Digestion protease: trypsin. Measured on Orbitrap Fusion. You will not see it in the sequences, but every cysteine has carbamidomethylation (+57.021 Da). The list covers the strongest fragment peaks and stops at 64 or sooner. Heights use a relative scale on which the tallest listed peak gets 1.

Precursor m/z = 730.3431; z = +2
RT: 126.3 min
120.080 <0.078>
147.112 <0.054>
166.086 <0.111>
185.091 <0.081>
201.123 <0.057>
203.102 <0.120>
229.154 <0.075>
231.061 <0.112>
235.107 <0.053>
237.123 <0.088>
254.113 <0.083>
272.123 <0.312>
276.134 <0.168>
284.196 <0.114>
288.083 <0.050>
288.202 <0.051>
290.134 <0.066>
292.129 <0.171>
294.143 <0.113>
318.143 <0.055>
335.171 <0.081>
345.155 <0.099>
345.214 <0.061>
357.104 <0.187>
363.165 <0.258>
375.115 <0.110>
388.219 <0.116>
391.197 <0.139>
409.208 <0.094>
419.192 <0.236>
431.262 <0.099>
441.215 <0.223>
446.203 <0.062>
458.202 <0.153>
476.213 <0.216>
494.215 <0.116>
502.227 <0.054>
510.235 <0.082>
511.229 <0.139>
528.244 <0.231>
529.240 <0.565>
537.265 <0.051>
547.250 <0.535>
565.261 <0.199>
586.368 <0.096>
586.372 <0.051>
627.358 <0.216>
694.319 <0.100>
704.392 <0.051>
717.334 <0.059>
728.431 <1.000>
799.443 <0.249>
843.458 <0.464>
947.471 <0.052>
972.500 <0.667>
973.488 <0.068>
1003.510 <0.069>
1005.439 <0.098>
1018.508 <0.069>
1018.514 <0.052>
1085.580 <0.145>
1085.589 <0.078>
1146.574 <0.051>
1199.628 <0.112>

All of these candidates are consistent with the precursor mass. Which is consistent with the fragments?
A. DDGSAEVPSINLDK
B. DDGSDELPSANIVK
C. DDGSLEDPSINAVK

Answer: C

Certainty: 0.90
Assigned peaks:
147.112 y1
431.262 y4
728.431 y7
843.458 y8
972.500 y9
1085.580 y10
231.061 b2
288.083 b3
375.115 b4
229.154 y2-NH3
357.104 b4-H2O